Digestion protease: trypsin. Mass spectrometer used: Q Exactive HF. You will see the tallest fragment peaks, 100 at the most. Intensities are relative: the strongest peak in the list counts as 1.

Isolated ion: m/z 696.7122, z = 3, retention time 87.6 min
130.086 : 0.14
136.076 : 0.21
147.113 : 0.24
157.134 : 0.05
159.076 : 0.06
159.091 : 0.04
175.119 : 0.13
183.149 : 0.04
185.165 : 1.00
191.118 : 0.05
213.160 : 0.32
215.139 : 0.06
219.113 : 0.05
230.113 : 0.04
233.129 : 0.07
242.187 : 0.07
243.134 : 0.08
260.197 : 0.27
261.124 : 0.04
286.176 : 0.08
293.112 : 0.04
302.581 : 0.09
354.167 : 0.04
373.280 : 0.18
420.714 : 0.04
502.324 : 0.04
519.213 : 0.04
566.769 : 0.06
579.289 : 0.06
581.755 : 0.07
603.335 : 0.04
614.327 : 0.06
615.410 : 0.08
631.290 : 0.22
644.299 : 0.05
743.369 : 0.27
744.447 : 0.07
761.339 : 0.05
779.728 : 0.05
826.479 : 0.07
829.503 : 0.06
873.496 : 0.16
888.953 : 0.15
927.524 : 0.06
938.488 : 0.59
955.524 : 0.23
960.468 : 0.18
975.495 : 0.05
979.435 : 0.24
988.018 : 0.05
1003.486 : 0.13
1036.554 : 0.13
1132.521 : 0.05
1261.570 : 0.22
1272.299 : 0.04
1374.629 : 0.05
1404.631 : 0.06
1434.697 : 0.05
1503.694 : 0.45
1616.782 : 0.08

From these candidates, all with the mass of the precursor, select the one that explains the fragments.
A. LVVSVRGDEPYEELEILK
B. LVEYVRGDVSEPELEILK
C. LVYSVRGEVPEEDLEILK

Answer: A
For the b and y ions, the match counts are 15 for A, 9 for B and 8 for C.

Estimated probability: 99%
Interpreted peaks: {"130.086": "y1-NH3", "136.076": "Imm-Y", "147.113": "y1", "185.165": "a2", "213.160": "b2", "215.139": "int EL-CO", "233.129": "int PY-CO", "242.187": "y2-H2O", "243.134": "int EL", "260.197": "y2", "261.124": "int PY", "286.176": "int VVS", "293.112": "int YE", "373.280": "y3", "502.324": "y4", "615.410": "y5", "744.447": "y6", "761.339": "int PYEELE", "826.479": "b8", "873.496": "y7", "888.953": "y15^2+", "927.524": "a9", "938.488": "y16^2+", "955.524": "b9", "988.018": "y17^2+", "1036.554": "y8", "1434.697": "y12"}